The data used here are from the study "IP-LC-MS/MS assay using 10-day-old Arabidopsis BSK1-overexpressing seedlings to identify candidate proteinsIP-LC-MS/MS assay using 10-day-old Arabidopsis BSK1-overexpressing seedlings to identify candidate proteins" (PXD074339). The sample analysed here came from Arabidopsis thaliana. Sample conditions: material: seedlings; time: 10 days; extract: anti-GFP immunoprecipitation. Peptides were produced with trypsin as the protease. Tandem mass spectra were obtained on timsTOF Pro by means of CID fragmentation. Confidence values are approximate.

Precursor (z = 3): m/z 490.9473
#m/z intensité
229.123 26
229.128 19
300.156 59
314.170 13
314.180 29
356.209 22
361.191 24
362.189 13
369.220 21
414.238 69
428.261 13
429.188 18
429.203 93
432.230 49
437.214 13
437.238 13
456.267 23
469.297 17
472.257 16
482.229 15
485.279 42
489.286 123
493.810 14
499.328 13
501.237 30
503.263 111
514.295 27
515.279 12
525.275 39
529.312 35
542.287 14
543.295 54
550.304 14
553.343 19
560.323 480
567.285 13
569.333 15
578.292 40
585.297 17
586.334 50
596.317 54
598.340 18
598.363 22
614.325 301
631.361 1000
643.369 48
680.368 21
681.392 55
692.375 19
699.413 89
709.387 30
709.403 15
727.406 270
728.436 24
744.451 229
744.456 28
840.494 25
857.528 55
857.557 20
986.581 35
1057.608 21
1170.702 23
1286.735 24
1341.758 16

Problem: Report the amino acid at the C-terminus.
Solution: Lysine, written K.

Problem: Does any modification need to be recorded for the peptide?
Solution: No, nothing to report.

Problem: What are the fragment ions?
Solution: 489.286 (y4) | 560.323 (y5 +A) | 631.361 (y6 +A) | 744.451 (y7 +I) | 857.528 (y8 +L) | 986.581 (y9 +E) | 1057.608 (y10 +A) | 529.312 (y10++) | 1170.702 (y11 +L) | 643.369 (y12++ +D) | 414.238 (b4) | 485.279 (b5 +A) | 614.325 (b6 +E) | 727.406 (b7 +L) | 840.494 (b8 +I) | 456.267 (b9++ +A) | 598.340 (b12++ +AGR) | 472.257 (y4-NH3) | 543.295 (y5-NH3) | 596.317 (b6-H2O) | 709.387 (b7-H2O) | 699.413 (a7) | 229.123 (int DL) | 356.209 (int AAGR) | 429.203 (int DLAE)

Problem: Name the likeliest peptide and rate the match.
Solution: GKDLAELIAAGREK (prob. 99%)

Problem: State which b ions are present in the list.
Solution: b4, b5, b6, b7, b8, b9 and b12.

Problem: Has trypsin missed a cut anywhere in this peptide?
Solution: It contains 2, located after K2 and R12.

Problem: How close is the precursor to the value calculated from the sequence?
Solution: Since the calculated m/z is 490.9473, the error works out to -0.1 ppm.